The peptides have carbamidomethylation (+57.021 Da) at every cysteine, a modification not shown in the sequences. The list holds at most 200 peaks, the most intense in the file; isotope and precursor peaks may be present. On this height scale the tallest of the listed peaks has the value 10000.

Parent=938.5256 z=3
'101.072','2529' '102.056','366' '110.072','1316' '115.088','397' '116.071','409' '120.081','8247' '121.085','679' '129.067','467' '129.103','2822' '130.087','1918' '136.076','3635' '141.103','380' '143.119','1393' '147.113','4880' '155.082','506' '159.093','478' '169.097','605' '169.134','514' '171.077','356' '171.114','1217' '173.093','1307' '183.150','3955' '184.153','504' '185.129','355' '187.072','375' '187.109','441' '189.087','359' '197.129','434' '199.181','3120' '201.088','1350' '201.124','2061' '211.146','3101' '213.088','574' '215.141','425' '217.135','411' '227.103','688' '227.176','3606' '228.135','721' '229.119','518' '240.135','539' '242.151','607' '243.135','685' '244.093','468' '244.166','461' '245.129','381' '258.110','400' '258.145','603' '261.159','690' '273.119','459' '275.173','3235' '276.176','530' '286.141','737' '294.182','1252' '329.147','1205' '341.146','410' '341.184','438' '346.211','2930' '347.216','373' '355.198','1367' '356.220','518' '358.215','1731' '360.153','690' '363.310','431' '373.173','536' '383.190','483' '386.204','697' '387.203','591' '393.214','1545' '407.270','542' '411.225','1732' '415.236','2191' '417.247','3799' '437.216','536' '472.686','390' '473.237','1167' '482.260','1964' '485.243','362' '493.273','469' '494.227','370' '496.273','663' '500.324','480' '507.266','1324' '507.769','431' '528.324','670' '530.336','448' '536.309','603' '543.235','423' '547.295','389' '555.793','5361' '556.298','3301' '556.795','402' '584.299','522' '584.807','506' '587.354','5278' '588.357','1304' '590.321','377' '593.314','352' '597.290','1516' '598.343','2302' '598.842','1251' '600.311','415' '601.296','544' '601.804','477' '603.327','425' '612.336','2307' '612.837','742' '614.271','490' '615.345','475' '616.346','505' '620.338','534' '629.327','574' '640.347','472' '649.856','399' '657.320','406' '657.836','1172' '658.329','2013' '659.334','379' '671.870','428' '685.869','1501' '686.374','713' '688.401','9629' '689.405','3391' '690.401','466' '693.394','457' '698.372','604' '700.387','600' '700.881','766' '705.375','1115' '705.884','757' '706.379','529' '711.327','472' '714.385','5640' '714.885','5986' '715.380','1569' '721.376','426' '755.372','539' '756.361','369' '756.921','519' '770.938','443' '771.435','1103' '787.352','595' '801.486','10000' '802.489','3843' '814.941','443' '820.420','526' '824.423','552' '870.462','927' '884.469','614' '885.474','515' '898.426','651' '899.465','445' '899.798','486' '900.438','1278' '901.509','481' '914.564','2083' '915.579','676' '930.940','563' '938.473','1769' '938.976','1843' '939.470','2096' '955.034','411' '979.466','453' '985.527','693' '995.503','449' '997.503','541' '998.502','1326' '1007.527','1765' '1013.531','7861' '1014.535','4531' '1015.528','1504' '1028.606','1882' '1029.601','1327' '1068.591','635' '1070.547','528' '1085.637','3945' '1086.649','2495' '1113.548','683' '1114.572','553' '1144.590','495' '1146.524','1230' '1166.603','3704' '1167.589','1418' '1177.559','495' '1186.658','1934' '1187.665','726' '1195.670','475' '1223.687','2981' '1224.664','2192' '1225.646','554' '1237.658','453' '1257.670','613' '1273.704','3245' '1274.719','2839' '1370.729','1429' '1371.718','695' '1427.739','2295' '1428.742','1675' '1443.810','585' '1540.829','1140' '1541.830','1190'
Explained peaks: [(147.113, "y1 +K"), (275.173, "y3 +GA"), (346.211, "y4 +A"), (417.247, "y5 +A"), (530.336, "y6 +L"), (587.354, "y7 +G"), (294.182, "y7 2+"), (688.401, "y8 +T"), (801.486, "y9 +I"), (914.564, "y10 +L"), (1028.606, "y11 +N"), (1085.637, "y12 +G"), (1186.658, "y13 +T"), (1273.704, "y14 +S"), (1443.810, "y16 +GI"), (884.469, "b7"), (1013.531, "b8 +E"), (507.266, "b8 2+"), (555.793, "b9 2+ +P"), (1223.687, "b10 +L"), (612.336, "b10 2+"), (1370.729, "b11 +F"), (685.869, "b11 2+"), (1427.739, "b12 +G"), (714.385, "b12 2+"), (1540.829, "b13 +I"), (770.938, "b13 2+"), (129.103, "y1-H2O"), (130.087, "y1-NH3"), (201.124, "y2-NH3"), (258.145, "y3-NH3"), (1068.591, "y12-NH3"), (995.503, "b8-H2O"), (603.327, "b10-H2O 2+"), (705.375, "b12-H2O 2+"), (1225.646, "b23-H2O 2+"), (985.527, "a8"), (1195.670, "a10"), (101.072, "int AG-CO"), (129.067, "int AG"), (143.119, "int GI-CO"), (171.077, "int ST-H2O"), (171.114, "int GI"), (183.150, "int PL-CO"), (185.129, "int LA"), (189.087, "int ST"), (197.129, "int IT-H2O"), (199.181, "int LI-CO"), (211.146, "int PL"), (215.141, "int IT"), (227.103, "int EP"), (227.176, "int LI"), (228.135, "int NL"), (242.151, "int GLA"), (243.135, "int LE"), (261.159, "int LF"), (273.119, "int TGN"), (355.198, "int KEP"), (358.215, "int PLF"), (360.153, "int STGN"), (386.204, "int TGNL"), (415.236, "int PLFG"), (102.056, "immonium E"), (120.081, "immonium F"), (121.085, "immonium F isotope"), (184.153, "int PL-CO isotope"), (276.176, "y3 isotope"), (347.216, "y4 isotope"), (507.769, "b8 2+ isotope"), (556.298, "b9 2+ isotope"), (556.795, "b9 2+ 2nd isotope"), (588.357, "y7 isotope"), (612.837, "b10 2+ isotope"), (686.374, "b11 2+ isotope"), (689.405, "y8 isotope"), (714.885, "b12 2+ isotope"), (715.380, "b12 2+ 2nd isotope"), (802.489, "y9 isotope"), (885.474, "b7 isotope"), (1014.535, "b8 isotope"), (1029.601, "y11 isotope"), (1086.649, "y12 isotope"), (1187.665, "y13 isotope"), (1274.719, "y14 isotope"), (1428.742, "b12 isotope"), (1541.830, "b13 isotope")]
Top candidate: [Acetyl]-ILESDRKEPLFGISTGNLITGLAAGAK
Chance of being right: 0.95
Mass error: +7.6 ppm | Share of listed intensity explained: 67% | From protein: Carbamoyl-phosphate synthase [ammonia], mitochondrial (CPS1, P31327) | Residues: 281-307 | Taxon: Homo sapiens | Residues whose order the peaks leave open: I1-K7, G25-A26

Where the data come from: This sample is of Homo sapiens origin. Sample details: method: Q Exactive, LC-MS/MS. Digestion protease: trypsin. MS2 fragmentation method: HCD.